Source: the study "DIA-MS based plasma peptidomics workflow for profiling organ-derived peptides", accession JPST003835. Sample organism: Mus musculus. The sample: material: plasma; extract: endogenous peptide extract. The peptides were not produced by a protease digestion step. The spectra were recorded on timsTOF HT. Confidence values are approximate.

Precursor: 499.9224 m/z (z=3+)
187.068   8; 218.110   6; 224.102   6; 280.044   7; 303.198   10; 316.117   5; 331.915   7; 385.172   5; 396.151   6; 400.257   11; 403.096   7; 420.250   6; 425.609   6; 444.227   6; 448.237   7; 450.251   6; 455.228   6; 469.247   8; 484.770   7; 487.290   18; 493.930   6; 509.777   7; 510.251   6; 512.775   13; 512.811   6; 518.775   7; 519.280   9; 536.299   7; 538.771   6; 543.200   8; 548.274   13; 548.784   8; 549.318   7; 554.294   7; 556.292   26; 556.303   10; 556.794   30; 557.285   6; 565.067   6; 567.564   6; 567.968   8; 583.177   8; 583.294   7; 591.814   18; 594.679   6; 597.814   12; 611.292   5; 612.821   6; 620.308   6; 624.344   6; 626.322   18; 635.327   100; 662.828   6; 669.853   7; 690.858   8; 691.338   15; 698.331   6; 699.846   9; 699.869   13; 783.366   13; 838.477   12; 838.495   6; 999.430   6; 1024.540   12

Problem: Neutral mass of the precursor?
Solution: The m/z less the proton mass (1.00728), all multiplied by 3, is 1496.745 Da.

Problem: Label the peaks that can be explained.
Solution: y3 at 303.198; y4 at 400.257; y5 at 487.290; y6 at 624.344; y8 at 838.477; y10 at 1024.540; y10 2+ at 512.775; y11 2+ at 556.292; y12 2+ at 591.814; y13 2+ at 635.327; y14 2+ at 699.846; y12-NH3 2+ at 583.294; y13-H2O 2+ at 626.322; y14-NH3 2+ at 691.338; y11 2+ 13C at 556.794

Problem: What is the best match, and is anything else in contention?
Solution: VESASGETLHSPKVG
P(correct): 99%

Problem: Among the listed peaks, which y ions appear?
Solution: y3, y4, y5, y6, y8, y10, y11, y12, y13 and y14.

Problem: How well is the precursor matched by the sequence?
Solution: Expected m/z 499.9230; deviation -1.1 ppm.